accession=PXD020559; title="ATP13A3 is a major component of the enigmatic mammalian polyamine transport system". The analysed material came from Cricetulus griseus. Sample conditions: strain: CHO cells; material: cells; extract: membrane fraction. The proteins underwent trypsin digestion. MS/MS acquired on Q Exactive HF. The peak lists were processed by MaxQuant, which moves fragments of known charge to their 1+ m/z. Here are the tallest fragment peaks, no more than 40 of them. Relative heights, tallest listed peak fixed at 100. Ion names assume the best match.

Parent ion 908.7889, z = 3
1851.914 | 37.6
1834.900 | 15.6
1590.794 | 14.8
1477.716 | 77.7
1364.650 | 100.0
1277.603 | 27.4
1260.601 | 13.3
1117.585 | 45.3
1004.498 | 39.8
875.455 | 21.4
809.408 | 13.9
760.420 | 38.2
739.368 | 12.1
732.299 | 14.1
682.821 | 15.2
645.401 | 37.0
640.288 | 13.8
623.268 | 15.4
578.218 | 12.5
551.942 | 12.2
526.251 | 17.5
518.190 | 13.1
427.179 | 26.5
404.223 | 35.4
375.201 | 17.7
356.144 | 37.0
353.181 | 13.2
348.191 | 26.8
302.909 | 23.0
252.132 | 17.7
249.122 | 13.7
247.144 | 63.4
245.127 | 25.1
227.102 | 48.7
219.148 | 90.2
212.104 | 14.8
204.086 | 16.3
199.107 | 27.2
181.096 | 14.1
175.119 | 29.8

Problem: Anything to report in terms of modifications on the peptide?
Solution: Yes. Modification(s): carbamidomethylation on C14.

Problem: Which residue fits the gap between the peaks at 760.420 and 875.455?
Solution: Observed difference: 115.035. Matching residue: aspartate (D). Residue mass: 115.027.

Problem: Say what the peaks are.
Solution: {"175.119": "y1 +R", "404.223": "y3 +QT", "645.401": "y5 +KI", "760.420": "y6 +D", "875.455": "y7 +D", "1004.498": "y8 +E", "1117.585": "y9 +L", "1277.603": "y10 +C(+57.02)", "1364.650": "y11 +S", "682.821": "y11^2", "1477.716": "y12 +L", "739.368": "y12^2", "1590.794": "y13 +I", "1851.914": "y15 +NF", "247.144": "b2 +VF", "348.191": "b3 +T", "1260.601": "y10-NH3", "1834.900": "y15-NH3", "219.148": "a2", "181.096": "internal-TP-H2O", "199.107": "internal-TP", "227.102": "internal-PE", "249.122": "internal-FT", "356.144": "internal-PEE", "375.201": "internal-NFI", "427.179": "internal-PEEA", "518.190": "internal-C(+57.02)LED", "526.251": "internal-PEEAV", "640.288": "internal-PEEAVN"}

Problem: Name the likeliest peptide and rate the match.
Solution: VFTPEEAVNFILSC(+57.02)LEDDKIQTR
Match confidence: secure

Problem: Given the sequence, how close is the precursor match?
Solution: Since the calculated m/z is 908.7898, the error works out to -1.0 ppm.